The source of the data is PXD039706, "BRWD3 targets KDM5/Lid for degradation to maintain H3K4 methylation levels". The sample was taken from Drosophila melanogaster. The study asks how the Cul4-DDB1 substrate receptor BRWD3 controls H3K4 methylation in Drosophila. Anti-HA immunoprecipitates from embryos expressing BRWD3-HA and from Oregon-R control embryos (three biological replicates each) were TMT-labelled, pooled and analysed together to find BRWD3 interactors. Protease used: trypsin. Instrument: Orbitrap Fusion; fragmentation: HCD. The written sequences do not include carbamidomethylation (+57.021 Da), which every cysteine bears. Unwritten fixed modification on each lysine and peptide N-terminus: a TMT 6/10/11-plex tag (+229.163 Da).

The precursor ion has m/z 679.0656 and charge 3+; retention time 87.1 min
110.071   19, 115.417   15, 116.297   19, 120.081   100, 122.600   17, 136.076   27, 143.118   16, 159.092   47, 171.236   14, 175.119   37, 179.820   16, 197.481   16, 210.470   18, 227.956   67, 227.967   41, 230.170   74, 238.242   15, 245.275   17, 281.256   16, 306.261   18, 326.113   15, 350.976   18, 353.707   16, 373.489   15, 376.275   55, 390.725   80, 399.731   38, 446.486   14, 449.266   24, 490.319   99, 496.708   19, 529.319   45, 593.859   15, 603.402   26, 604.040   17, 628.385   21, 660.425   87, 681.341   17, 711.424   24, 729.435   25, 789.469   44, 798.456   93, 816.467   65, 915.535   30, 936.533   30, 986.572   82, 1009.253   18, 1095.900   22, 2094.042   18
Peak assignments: 376.275: y1 | 490.319: y2 | 603.402: y3 | 660.425: y4 | 789.469: y5 | 936.533: y6 | 529.319: b3 | 628.385: b4 | 729.435: b5 | 816.467: b6 | 915.535: b7 | 986.572: b8 | 711.424: b5-H2O | 798.456: b6-H2O | 120.081: F immonium | 230.170: intact tag
Candidate peptides:
  ALDVTSVAIFEGINK - near certain
Modifications: only the fixed ones; Molecular formula: C87[13C]8H157N19[15N]2O27; Error: -0.8 ppm; Explained intensity: 54%; Bond coverage: 12 of 14; Order not fixed by the main ion series: A1-D3